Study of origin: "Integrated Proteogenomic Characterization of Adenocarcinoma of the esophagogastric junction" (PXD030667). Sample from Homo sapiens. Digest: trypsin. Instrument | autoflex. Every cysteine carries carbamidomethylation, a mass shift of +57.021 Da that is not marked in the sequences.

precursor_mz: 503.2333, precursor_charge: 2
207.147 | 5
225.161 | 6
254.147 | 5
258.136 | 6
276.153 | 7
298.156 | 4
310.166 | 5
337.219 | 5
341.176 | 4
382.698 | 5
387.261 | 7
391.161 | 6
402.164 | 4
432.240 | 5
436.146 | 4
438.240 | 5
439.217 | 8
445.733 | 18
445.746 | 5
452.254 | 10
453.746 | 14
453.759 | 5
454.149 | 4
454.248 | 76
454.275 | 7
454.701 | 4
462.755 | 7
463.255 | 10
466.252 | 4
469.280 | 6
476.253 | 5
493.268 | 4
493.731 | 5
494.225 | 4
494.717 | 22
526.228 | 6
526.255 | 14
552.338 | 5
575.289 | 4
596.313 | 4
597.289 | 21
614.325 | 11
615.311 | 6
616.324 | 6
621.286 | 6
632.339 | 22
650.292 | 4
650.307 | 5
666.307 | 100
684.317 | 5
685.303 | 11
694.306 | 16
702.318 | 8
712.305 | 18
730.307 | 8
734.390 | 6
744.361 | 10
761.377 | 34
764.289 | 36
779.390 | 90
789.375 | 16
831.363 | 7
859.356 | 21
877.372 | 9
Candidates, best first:
1. KLS[Phospho]ASYEK (secure, 98%)
Mods: phosphorylation on S3
Calculated mass: 1004.4580 Da
Matched intensity: 64%
Bonds covered: 7 of 7
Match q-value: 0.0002
Protein match: F-box/WD repeat-containing protein 1A (BTRC, Q9Y297)
Residues: 125-132
Organism: Homo sapiens
Measured neutral mass: 1004.452 Da
Order not fixed by the main ion series: none
What each peak is:
666.307 → y6-H3PO4+
779.390 → y7-H3PO4+
454.248 → precursor-H3PO4++
764.289 → y6+
761.377 → b7-H3PO4+
494.717 → precursor-NH3++
632.339 → b6-H3PO4+
597.289 → y5+
859.356 → b7+
712.305 → b6-H2O+
526.255 → y4+
877.372 → y7+
439.217 → y3+
730.307 → b6+
702.318 → a6+
831.363 → a7+
276.153 → y2+
225.161 → b2-NH3+
469.280 → b5-H3PO4+
494.225 → precursor-H2O++